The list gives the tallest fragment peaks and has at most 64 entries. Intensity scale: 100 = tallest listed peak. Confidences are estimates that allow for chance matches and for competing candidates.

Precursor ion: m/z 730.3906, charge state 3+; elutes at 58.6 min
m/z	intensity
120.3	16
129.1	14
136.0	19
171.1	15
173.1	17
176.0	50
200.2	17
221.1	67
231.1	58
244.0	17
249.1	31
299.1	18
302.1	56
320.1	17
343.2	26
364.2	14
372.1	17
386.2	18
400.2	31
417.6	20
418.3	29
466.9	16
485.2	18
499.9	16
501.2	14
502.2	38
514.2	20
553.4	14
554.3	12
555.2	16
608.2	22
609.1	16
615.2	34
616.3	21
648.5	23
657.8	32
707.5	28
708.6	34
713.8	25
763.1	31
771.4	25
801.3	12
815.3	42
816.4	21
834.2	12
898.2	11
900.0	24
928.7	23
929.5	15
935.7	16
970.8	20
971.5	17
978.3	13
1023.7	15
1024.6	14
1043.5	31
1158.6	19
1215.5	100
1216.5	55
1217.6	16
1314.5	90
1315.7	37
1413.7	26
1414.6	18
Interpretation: FTAASGIQVVGDDLTVTNPKR
Certainty: highly likely
Mods: none | Precursor mass error: +0.5 ppm | Explained intensity: 57% | Cleavages seen: 14 of 20 | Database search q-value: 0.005 | Order taken from the database: F1-T2, S5-I7, T15-V16, P19-R21
Labelled peaks: a2 = 221.1; b2-H2O = 231.1; b2 = 249.1; b3-H2O = 302.1; b3 = 320.1; y3 = 400.2; y4 = 514.2; y11++ = 608.2; y5 = 615.2; y12++ = 657.8; y13++ = 707.5; y14++ = 771.4; y7 = 815.3; y7 13C = 816.4; y17++ = 900.0; y8 = 928.7; y8 13C = 929.5; y18++ = 935.7; y19++ = 970.8; y9 = 1043.5; y10 = 1158.6; y11 = 1215.5; y11 13C = 1216.5; y12 = 1314.5; y12 13C = 1315.7; y13 = 1413.7; y13 13C = 1414.6

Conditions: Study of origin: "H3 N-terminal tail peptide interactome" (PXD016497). Species of origin: Xenopus laevis. Cleaved with trypsin. Note that the data were acquired on Orbitrap Fusion with HCD fragmentation. Fragment m/z values are accurate only to about 0.5.